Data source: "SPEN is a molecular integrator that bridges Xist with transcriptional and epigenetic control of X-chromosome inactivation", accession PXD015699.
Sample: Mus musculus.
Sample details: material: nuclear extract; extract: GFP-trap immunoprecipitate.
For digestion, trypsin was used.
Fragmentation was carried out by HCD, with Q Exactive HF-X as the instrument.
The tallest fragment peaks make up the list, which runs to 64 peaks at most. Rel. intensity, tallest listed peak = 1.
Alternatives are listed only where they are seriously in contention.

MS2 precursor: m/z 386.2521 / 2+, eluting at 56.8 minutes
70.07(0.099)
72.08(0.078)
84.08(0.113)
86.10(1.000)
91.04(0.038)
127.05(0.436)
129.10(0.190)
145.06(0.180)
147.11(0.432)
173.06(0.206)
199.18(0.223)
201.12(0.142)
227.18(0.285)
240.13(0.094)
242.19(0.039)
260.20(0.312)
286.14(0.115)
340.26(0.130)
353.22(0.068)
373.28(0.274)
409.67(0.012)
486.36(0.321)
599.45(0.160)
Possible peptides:
1. GDLLLLK (secure, 99%)
PTMs: none | Chemical formula: C36H66N8O10 | Backbone bonds with an ion: 5 of 6 | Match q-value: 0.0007
Peak annotations:
147.11: y(1)
260.20: y(2)
373.28: y(3)
486.36: y(4)
599.45: y(5)
173.06: b(2)
286.14: b(3)
129.10: y(1)-H2O
242.19: y(2)-H2O
145.06: a(2)
199.18: internal LL-CO
227.18: internal LL
340.26: internal LLL
84.08: imm. K-NH3
86.10: imm. L/I